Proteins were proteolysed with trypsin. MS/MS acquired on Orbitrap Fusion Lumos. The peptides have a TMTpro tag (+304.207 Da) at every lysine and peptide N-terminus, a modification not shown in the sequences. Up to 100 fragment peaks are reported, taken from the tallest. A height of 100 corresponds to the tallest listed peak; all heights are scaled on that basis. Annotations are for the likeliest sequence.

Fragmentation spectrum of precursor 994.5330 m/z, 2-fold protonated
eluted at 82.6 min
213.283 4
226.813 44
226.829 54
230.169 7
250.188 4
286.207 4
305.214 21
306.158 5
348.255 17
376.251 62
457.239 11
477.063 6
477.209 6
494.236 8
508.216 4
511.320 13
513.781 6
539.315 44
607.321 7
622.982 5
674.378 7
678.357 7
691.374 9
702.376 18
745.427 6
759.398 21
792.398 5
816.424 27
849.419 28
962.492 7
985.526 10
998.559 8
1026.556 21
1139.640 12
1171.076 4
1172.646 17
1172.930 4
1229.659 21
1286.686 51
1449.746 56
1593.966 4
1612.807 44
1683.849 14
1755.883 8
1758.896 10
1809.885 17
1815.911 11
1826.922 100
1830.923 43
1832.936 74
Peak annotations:
y_2 +MR	306.158
y_4 +ST	494.236
y_5 +L	607.321
y_6 +A	678.357
y_7 +N	792.398
y_8 +G	849.419
y_9 +I	962.492
y_11 +PL	1172.646
y_12 +G	1229.659
y_13 +G	1286.686
y_14 +Y	1449.746
y_15 +Y	1612.807
b_1 +A	376.251
b_2 +Y	539.315
b_3 +Y	702.376
b_4 +G	759.398
b_5 +G	816.424
b_7 +PL	1026.556
b_8 +I	1139.640
y_4-NH3	477.209
a_1	348.255
a_2	511.320
a_3	674.378
a_7	998.559
p-H2O++	985.526
whole tag	305.214
Likeliest peptide: AYYGGPLIGNALSTMR (prob. 99%)
Mods: only the fixed ones | Calculated monoisotopic mass: 1987.0522 Da | Precursor error: -0.4 ppm | Bond coverage: 12 of 15 | Neutral mass: 1987.051 Da